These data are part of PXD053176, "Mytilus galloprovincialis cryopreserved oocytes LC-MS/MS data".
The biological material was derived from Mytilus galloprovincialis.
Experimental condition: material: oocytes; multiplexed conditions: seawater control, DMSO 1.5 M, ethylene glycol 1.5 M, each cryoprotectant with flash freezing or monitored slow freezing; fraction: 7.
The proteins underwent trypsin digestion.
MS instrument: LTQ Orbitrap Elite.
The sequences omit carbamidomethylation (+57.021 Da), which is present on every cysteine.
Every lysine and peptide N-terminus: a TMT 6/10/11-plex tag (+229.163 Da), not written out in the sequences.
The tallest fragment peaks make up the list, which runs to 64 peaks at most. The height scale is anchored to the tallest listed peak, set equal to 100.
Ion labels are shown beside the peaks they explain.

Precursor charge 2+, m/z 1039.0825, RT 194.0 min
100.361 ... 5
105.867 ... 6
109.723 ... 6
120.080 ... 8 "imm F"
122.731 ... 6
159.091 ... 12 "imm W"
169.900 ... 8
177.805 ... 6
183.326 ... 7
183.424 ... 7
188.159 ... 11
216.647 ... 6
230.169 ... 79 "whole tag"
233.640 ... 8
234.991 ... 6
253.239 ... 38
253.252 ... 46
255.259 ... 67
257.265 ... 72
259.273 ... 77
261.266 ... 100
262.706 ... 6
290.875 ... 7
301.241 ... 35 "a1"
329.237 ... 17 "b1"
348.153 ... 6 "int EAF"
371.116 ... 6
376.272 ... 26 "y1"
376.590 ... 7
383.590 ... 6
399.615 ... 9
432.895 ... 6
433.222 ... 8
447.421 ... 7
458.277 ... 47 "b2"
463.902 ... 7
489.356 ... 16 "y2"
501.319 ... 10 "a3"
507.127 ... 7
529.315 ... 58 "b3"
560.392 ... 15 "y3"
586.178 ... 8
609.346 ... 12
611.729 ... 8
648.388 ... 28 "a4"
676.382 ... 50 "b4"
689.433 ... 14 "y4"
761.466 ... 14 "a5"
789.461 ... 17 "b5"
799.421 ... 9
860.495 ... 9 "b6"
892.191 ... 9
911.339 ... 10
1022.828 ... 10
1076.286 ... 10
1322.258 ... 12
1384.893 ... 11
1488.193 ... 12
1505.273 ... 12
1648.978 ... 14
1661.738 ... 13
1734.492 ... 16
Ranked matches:
#1 VEAFIAGWGLDEALK, 0.99
Modifications: only the fixed ones
Elemental formula: C92[13C]8H155N19[15N]2O26
Monoisotopic mass: 2076.1661 Da
Explained intensity: 39%
Species: Mytilus galloprovincialis
Observed mass: 2076.150 Da